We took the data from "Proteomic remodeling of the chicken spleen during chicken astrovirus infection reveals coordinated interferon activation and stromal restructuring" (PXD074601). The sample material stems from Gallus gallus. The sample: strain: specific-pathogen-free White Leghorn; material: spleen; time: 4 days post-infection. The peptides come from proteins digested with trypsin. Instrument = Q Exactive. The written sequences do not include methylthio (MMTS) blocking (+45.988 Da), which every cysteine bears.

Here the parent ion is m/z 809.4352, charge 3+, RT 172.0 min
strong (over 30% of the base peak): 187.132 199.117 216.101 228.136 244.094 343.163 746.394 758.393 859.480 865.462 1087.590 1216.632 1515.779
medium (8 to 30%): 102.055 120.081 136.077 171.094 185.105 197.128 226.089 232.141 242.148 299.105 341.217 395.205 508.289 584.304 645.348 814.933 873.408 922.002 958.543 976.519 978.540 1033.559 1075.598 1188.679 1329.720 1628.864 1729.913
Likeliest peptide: NEVQLLTLGELEEVLTHLYGR
Match probability: 99%
Molecular formula: C108H176N28O35
Monoisotopic mass: 2425.2853 Da
Matched intensity: 78%
Source protein: Endonuclease domain containing 1 (K123, A0A8V0XPK6)
Taxon: Gallus gallus
Residues the ladder does not order: N1-E2, G9-E10, G20-R21
Fragment matches:
- 102.055: Imm-E
- 136.077: Imm-Y
- 216.101: a2
- 228.136: int. VQ
- 232.141: y2
- 242.148: int. QL
- 244.094: b2
- 341.217: int. VQL
- 343.163: b3
- 395.205: y3
- 508.289: y4
- 584.304: b5
- 645.348: y5
- 746.394: y6
- 758.393: y13^2
- 814.933: y14^2
- 859.480: y7
- 865.462: y15^2
- 922.002: y16^2
- 958.543: y8
- 978.540: y17^2
- 1033.559: y18-H2O^2
- 1087.590: y9
- 1216.632: y10
- 1329.720: y11
- 1515.779: y13
- 1628.864: y14
- 1729.913: y15